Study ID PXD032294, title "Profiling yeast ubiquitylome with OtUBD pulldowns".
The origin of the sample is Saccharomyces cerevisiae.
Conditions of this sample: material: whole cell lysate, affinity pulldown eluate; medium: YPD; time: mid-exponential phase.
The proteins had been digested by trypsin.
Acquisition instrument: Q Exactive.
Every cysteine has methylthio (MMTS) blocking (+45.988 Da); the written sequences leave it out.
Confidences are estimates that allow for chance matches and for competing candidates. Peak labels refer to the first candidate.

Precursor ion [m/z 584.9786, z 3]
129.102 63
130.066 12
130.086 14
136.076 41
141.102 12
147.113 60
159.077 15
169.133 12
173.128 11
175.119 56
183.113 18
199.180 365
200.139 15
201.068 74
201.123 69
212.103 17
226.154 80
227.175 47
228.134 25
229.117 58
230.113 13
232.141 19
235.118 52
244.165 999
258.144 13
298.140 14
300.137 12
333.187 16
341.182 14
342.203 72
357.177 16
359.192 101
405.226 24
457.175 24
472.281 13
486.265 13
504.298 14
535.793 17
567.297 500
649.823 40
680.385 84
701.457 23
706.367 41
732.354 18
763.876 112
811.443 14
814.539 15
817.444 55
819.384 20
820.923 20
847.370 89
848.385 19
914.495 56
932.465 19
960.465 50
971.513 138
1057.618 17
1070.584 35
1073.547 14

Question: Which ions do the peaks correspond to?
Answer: 136.076 immonium Y, 175.119 y1, 199.180 a2, 227.175 b2, 342.203 b3, 567.297 y4, 680.385 y5, 706.367 y11^2, 732.354 b6, 763.876 y12^2, 960.465 b8, 1073.547 b9

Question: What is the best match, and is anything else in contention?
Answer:
#1 LIDDKM[+15.9949]VEILTQYR (confidence 0.99)

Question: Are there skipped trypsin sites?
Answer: 1, located after K5.

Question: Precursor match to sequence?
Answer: Calculated m/z 584.9782 implies an error of +0.7 ppm.

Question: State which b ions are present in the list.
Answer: b2, b3, b6, b8 and b9.

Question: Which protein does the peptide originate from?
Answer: SED5-binding protein 3 (SFB3, P38810), residues 659 to 672.